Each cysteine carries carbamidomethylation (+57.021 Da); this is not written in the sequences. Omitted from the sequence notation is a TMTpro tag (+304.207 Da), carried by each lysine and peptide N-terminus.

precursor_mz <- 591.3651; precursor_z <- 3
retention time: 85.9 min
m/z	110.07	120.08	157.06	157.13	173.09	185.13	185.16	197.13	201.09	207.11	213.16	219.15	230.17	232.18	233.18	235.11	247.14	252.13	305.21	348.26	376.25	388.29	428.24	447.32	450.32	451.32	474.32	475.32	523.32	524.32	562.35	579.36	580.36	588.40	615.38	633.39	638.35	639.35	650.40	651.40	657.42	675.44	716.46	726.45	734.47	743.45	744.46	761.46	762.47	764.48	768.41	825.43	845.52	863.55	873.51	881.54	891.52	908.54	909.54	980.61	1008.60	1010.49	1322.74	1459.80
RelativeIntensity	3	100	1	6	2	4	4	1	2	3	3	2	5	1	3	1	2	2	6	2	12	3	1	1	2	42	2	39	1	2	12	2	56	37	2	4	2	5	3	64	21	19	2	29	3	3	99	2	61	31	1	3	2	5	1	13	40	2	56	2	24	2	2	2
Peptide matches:
1. AVLSSFVLAEK | 0.99
PTMs: only the fixed ones | Elemental formula: C70[13C]14H140N14[15N]4O22 | Error: -0.3 ppm | Backbone bonds with an ion: 10 of 10 | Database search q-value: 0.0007 | Species: Rattus norvegicus | Neutral mass: 1771.073 Da | Specificity: one end was not made by the enzyme | Stretches of unproven order: none
Peak annotations:
- 120.08: imm. F
- 157.13: LA-28 internal
- 173.09: AE-28 internal
- 185.13: LA internal
- 185.16: VL-28 internal
- 201.09: AE internal
- 207.11: SF-28 internal
- 213.16: VL internal
- 219.15: FV-28 internal
- 235.11: SF internal
- 247.14: FV internal
- 305.21: cleaved tag
- 348.26: a1
- 376.25: b1
- 447.32: a2
- 451.32: y1
- 475.32: b2
- 562.35: y2-18
- 580.36: y2
- 588.40: b3
- 633.39: y3-18
- 651.40: y3
- 657.42: b4-18
- 675.44: b4
- 734.47: a5
- 744.46: b5-18
- 762.47: b5
- 764.48: y4
- 863.55: y5
- 881.54: a6
- 891.52: b6-18
- 909.54: b6
- 980.61: a7
- 1008.60: b7

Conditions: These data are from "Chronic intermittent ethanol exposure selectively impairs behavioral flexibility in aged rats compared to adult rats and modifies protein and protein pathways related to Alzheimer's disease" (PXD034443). Organism: Rattus norvegicus. Conditions of this sample: material: hippocampus; time: aged (70 weeks old at start); tmt mix: ethanol gavage and water gavage rats; fraction: 19. Digestion of the proteins employed trypsin. The measurements were made on Q Exactive HF.